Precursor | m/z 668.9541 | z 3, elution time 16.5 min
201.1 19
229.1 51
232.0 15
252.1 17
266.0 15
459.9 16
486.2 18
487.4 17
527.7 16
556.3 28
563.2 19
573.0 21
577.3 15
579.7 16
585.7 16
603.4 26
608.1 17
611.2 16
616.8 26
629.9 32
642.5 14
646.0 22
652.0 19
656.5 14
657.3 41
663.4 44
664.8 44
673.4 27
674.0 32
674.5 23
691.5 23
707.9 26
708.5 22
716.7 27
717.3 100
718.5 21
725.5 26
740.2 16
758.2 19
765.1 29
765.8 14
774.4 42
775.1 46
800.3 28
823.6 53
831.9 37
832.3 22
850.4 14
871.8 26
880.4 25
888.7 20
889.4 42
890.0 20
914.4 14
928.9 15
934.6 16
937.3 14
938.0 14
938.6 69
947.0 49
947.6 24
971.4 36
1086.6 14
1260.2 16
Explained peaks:
- 232.0: y2
- 663.4: y6
- 800.3: y7
- 914.4: y8
- 971.4: y9
- 486.2: y9^2+
- 579.7: y11^2+
- 629.9: y12^2+
- 673.4: y13^2+
- 717.3: y14^2+
- 774.4: y15^2+
- 831.9: y16^2+
- 889.4: y17^2+
- 229.1: b2
- 573.0: b5
- 603.4: b12^2+
- 823.6: b16^2+
- 611.2: b18^3+
- 201.1: a2
Best match: IDNDDSSTADGNHTSDKGR, confident, 99%
Chemical formula: C76H121N27O37
Monoisotopic mass: 2003.8417 Da
Error: -0.6 ppm
Cleavages seen: 14 of 18
Order not shown by the fragments: I1-D2, A9-D10, T14-D16

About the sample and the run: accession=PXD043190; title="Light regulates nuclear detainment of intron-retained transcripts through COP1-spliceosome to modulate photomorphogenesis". The sample was prepared from Arabidopsis thaliana. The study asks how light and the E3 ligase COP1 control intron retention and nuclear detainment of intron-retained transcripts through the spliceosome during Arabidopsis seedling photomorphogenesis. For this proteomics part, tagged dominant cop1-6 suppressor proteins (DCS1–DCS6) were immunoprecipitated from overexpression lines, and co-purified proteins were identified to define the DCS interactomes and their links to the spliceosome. Sample details: genotype: DCS5 overexpression (YFP tag); treatment: immunoprecipitation bait DCS5 (YFP tag). The digesting enzyme was trypsin. Acquired on Orbitrap Fusion with HCD. MS2 resolution: low (0.5 m/z tolerance).